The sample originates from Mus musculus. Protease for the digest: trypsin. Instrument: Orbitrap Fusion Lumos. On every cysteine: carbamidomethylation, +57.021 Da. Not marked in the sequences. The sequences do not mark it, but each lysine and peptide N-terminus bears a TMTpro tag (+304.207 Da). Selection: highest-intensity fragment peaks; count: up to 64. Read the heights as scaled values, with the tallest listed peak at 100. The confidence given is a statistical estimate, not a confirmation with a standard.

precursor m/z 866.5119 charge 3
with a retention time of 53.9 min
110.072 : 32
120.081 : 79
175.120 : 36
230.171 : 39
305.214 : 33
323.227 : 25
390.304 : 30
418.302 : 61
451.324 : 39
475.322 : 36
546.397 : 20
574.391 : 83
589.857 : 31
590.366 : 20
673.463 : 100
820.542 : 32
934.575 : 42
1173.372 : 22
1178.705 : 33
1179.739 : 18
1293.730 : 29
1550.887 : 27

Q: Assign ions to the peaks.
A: b4 at 673.463; b3 at 574.391; imm(F) at 120.081; b1 at 418.302; b6 at 934.575; y1 at 175.120; b2 at 475.322; y7 at 1178.705; tag ion at 305.214; b5 at 820.542; y7^2 at 589.857; a1 at 390.304; y8 at 1293.730; y11 at 1550.887; a3 at 546.397

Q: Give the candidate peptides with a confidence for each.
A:
* IGVVFNIGTVDISIKEER, 0.99

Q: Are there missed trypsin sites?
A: 1 altogether: after K15.

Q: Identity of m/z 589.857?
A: m/z 589.857 is assigned as y7^2, that is, the last 7 residues (ISIKEER), charge 2+.

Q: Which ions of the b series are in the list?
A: b1, b2, b3, b4, b5 and b6.

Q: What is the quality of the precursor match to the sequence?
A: m/z calculated: 866.5101. Resulting error: +2.1 ppm.